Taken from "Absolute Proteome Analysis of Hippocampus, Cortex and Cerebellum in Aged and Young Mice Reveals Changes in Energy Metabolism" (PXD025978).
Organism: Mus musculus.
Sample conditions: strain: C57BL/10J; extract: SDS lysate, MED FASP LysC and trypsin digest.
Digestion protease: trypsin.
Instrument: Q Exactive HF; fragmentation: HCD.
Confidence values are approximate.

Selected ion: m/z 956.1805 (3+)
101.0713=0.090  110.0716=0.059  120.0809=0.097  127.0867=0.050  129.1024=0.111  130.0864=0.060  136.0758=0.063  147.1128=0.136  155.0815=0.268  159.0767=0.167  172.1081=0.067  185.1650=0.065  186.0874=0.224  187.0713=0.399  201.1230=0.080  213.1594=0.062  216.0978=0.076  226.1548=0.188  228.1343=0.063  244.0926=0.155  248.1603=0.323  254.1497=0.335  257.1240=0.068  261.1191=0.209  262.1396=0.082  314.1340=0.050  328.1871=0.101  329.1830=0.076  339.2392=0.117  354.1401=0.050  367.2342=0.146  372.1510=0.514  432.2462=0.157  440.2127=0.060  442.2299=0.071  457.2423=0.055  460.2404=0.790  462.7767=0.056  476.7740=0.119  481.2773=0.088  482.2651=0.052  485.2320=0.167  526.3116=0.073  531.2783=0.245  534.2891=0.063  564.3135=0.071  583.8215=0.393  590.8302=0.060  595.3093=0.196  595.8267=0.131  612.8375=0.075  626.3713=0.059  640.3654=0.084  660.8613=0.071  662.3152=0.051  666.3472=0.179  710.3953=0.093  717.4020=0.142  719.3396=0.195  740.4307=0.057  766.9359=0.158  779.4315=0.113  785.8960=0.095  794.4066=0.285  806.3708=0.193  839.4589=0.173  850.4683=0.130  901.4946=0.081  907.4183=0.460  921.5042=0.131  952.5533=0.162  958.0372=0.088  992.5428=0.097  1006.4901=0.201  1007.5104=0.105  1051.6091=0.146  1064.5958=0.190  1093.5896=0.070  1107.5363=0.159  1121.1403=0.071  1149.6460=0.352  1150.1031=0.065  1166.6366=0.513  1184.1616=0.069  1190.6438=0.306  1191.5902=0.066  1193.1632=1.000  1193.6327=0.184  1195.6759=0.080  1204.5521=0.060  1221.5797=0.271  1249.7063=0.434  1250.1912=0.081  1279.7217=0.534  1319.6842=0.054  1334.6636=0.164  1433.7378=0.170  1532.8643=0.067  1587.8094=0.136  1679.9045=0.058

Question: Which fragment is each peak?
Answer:
147.1128,y1
248.1603,y2
460.2404,y4
531.2783,y5
662.3152,y6
719.3396,y7
806.3708,y8
907.4183,y9
1006.4901,y10
1107.5363,y11
1221.5797,y12
1334.6636,y13
1433.7378,y14
1587.8094,y16
794.4066,y16++
155.0815,b2
839.4589,b8
476.7740,b9++
1051.6091,b10
526.3116,b10++
1166.6366,b11
583.8215,b11++
1279.7217,b12
640.3654,b12++
717.4020,b14++
1532.8643,b15
766.9359,b15++
129.1024,y1-H2O
130.0864,y1-NH3
442.2299,y4-H2O
1204.5521,y12-NH3
785.8960,y16-NH3++
127.0867,a2
185.1650,VL-CO internal
201.1230,TV internal
213.1594,VL internal
216.0978,NT internal
228.1343,IN internal
254.1497,PGV internal
314.1340,PDT internal
328.1871,LVD internal
329.1830,INT internal
367.2342,LPGV internal
481.2773,PGVIN internal
101.0713,immonium Q

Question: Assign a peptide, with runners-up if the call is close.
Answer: GPGLQRMVLVDLPGVINTVTSGMAPDTK
P(correct): 99%